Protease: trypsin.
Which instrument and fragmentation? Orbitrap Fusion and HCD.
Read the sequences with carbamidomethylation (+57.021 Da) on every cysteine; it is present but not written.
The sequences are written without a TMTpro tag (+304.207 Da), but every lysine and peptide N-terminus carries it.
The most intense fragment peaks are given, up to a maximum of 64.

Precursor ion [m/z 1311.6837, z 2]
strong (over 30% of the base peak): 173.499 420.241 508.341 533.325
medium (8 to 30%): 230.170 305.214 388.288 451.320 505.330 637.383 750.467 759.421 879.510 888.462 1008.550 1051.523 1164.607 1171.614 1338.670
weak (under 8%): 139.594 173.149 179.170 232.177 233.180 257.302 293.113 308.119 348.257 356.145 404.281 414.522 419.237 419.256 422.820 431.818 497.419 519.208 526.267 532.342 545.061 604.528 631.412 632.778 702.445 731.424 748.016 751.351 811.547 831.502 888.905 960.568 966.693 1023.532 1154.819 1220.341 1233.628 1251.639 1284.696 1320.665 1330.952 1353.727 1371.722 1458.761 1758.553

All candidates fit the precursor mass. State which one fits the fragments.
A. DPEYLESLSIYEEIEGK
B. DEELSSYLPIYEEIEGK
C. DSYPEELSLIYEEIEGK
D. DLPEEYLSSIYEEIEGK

D.

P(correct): 99%
Ions assigned: 293.113 internal EY; 305.214 intact tag; 356.145 internal PEE; 420.241 b1; 451.320 y1; 505.330 a2; 508.341 y2; 519.208 internal PEEY; 533.325 b2; 637.383 y3; 731.424 a4; 750.467 y4; 759.421 b4; 879.510 y5; 888.462 b5; 1008.550 y6; 1023.532 a6; 1051.523 b6; 1164.607 b7; 1171.614 y7; 1233.628 b8-H2O; 1251.639 b8; 1284.696 y8; 1320.665 b9-H2O; 1338.670 b9; 1353.727 y9-H2O; 1371.722 y9; 1458.761 y10